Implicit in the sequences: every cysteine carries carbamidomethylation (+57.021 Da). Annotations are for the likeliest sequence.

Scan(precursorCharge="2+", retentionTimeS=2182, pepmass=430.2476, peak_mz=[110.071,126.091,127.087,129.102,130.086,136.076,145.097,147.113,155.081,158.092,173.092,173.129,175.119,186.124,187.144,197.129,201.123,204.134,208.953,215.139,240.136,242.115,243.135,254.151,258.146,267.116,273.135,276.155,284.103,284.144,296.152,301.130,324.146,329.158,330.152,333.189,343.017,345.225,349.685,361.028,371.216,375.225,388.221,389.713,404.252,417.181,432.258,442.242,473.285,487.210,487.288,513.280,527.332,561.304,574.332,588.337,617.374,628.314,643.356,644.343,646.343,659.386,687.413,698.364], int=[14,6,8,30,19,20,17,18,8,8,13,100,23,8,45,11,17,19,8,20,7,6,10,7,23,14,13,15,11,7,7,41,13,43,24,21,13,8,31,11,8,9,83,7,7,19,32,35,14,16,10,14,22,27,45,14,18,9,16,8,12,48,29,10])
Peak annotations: y1 +K = 147.113 | y4 +PGS = 388.221 | y5 +V = 487.288 | y6 +T = 588.337 | y7 +V = 687.413 | b2 +AT = 173.092 | y1-H2O = 129.102 | y1-NH3 = 130.086 | b2-H2O = 155.081 | b3-H2O = 254.151 | a2 = 145.097
Best match: ATVTVPGSK (confidence 98%)
PTMs: none
Calculated monoisotopic mass: 858.4811 Da
Precursor error: -0.5 ppm
Share of listed intensity explained: 20%
Bonds covered: 5 of 8
Measured neutral mass: 858.481 Da
Stretches of unproven order: A1-T2, P6-S8
Further peaks fit a co-eluting peptide: RGDLADQESLGK [z=3] - y2 = 204.134 | b3 = 329.158 | y4 = 404.252 | b4 = 442.242 | b5 = 513.280

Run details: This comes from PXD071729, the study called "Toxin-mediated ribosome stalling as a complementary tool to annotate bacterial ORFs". Sample: Mycobacterium tuberculosis H37Rv. Proteolysis: trypsin. Spectra from Orbitrap Eclipse.